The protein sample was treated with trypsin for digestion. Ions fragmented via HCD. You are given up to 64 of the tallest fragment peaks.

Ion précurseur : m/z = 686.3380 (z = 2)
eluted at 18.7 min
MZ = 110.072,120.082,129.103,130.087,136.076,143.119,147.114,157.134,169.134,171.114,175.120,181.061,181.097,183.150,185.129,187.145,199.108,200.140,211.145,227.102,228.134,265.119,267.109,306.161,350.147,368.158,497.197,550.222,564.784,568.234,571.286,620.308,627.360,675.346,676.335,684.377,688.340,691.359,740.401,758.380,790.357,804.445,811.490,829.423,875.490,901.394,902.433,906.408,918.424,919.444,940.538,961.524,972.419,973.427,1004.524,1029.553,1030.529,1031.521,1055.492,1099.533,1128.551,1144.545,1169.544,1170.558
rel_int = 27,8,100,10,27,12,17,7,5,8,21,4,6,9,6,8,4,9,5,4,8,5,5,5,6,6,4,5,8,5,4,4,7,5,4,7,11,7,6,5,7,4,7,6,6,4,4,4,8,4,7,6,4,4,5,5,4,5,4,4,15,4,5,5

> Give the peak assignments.
y1 +R 175.120; y5 620.308; y6 +A 691.359; y7 +I 804.445; y8 +A 875.490; y9 +E 1004.524; y10 2+ +H 571.286; b3 +ETH 368.158; b4 +E 497.197; b5 +A 568.234; y6-CH4SO 627.360; b3-H2O 350.147; b5-H2O 550.222; H immonium 110.072

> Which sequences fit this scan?
ETHEAIAIAM[Oxidation]NR
Match probability: 99%
Competing matches: none found

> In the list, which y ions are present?
y1, y5, y6, y7, y8, y9 and y10.